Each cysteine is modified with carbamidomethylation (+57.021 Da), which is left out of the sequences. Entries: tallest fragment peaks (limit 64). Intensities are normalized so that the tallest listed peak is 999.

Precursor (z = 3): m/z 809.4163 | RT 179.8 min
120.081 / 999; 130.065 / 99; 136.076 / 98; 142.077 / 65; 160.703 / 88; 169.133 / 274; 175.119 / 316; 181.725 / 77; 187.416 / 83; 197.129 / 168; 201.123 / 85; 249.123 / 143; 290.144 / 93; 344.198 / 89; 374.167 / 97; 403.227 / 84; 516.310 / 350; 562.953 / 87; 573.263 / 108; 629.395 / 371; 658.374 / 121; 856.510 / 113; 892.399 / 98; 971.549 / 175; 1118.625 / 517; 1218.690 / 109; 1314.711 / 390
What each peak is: 175.119 -> y1 +R, 290.144 -> y2 +D, 403.227 -> y3 +L, 516.310 -> y4 +L, 629.395 -> y5 +L, 856.510 -> y7 +NL, 971.549 -> y8 +D, 1118.625 -> y9 +F, 1314.711 -> y11 +PV, 249.123 -> a2, 169.133 -> PV-CO internal, 197.129 -> PV internal, 201.123 -> SI internal, 374.167 -> TGSQ internal, 573.263 -> PVFDN internal, 120.081 -> Imm-F
Candidate peptides:
1) EFTGSQN(deam)SIFPVFDNLLLLDR - outside chance, 35%
2) EFTGSQNSIFPVFDNLLLLDR with an M+1 precursor - outside chance, 30%
3) EFTGSQ(deam)NSIFPVFDNLLLLDR - outside chance, 20%
Taxon: Homo sapiens

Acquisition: The sample comes from Homo sapiens. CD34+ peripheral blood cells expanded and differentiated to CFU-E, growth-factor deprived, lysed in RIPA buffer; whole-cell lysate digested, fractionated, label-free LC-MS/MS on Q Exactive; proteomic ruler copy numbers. Sample conditions: strain: primary erythroid progenitor (CFU-E) cells; material: whole cell lysate; clinical group: healthy donor; treatment: unstimulated, growth factor deprived; method: label-free LC-MS/MS, Q Exactive. Protein digestion was performed with trypsin. The method of fragmentation was HCD.